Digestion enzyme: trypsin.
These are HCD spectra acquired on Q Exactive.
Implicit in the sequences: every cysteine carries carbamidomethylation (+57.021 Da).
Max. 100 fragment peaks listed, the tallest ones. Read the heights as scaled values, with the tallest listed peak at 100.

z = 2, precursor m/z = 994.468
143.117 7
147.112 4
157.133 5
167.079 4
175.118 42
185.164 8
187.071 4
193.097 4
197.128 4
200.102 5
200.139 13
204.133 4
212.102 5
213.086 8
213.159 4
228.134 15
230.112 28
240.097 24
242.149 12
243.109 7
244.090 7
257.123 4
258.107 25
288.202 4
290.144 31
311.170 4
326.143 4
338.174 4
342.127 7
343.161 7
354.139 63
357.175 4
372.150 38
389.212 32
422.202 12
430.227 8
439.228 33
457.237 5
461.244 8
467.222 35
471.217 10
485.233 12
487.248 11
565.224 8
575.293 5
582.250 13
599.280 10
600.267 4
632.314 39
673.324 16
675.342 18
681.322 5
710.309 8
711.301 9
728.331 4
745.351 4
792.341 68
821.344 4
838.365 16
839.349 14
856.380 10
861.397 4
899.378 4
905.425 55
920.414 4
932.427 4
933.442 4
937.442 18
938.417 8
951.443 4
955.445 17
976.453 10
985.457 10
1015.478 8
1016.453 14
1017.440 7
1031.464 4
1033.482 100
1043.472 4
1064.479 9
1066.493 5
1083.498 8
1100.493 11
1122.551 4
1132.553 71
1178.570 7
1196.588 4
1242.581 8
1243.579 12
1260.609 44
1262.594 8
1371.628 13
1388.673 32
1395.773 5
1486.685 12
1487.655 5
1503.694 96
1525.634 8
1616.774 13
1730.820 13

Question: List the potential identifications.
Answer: EQNIDQQVQLCGWVDR
Certainty: very strong

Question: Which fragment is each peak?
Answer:
m/z 175.118: y1
m/z 200.139: internal-NI-CO
m/z 228.134: internal-NI
m/z 230.112: a2
m/z 240.097: b2-H2O
m/z 242.149: internal-QL
m/z 243.109: internal-QN
m/z 244.090: internal-DQ
m/z 257.123: internal-QQ
m/z 258.107: b2
m/z 290.144: y2
m/z 343.161: internal-NID
m/z 354.139: b3-H2O
m/z 357.175: internal-IDQ
m/z 372.150: b3
m/z 389.212: y3
m/z 457.237: a4
m/z 467.222: b4-H2O
m/z 471.217: internal-QNID
m/z 485.233: b4
m/z 575.293: y4
m/z 582.250: b5-H2O
m/z 632.314: y5
m/z 710.309: b6-H2O
m/z 792.341: y6
m/z 838.365: b7-H2O
m/z 839.349: b7-NH3
m/z 856.380: b7
m/z 905.425: y7
m/z 938.417: b8-NH3
m/z 955.445: b8
m/z 985.457: prec-H2O 2+
m/z 1015.478: y8-H2O
m/z 1016.453: y8-NH3
m/z 1033.482: y8
m/z 1083.498: b9
m/z 1132.553: y9
m/z 1178.570: b10-H2O
m/z 1196.588: b10
m/z 1243.579: y10-NH3
m/z 1260.609: y10
m/z 1371.628: y11-NH3
m/z 1388.673: y11
m/z 1503.694: y12
m/z 1616.774: y13
m/z 1730.820: y14

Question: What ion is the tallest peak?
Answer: m/z 1033.482 is assigned as y8, that is, the last 8 residues (QLCGWVDR), charge 1+.

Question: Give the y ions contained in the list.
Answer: y1, y2, y3, y4, y5, y6, y7, y8, y9, y10, y11, y12, y13 and y14.